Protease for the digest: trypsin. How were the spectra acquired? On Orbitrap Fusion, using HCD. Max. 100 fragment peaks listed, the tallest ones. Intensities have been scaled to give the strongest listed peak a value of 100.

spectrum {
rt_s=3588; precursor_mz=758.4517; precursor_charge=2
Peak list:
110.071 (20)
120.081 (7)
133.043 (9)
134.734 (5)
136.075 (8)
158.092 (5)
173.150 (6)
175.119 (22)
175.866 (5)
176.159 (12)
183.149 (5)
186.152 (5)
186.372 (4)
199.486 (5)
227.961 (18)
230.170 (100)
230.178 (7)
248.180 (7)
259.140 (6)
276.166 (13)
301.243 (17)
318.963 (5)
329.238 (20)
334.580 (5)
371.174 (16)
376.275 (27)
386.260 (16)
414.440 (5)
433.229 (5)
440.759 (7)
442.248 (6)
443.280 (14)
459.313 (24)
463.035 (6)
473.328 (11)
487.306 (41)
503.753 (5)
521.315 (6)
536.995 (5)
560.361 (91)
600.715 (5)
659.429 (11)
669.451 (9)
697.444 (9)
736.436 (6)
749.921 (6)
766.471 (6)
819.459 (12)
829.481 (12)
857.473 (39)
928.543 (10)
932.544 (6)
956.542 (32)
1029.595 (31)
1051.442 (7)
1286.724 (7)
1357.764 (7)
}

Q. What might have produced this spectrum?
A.
#1 (tmt)-VGTPIC(cam)VPSK(tmt)	0.99

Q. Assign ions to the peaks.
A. 133.043 = Imm-C(cam); 230.170 = tag ion; 301.243 = a1; 329.238 = b1; 371.174 = int PIC(cam); 376.275 = y1; 386.260 = b2; 459.313 = a3; 487.306 = b3; 560.361 = y3; 659.429 = y4; 669.451 = a5; 697.444 = b5; 819.459 = y5; 829.481 = a6; 857.473 = b6; 928.543 = a7; 932.544 = y6; 956.542 = b7; 1029.595 = y7

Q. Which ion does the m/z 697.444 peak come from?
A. m/z 697.444 is due to b5, that is, the first 5 residues (VGTPI), charge 1+.

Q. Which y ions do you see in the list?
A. y1, y3, y4, y5, y6 and y7.

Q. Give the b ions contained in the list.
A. b1, b2, b3, b5, b6 and b7.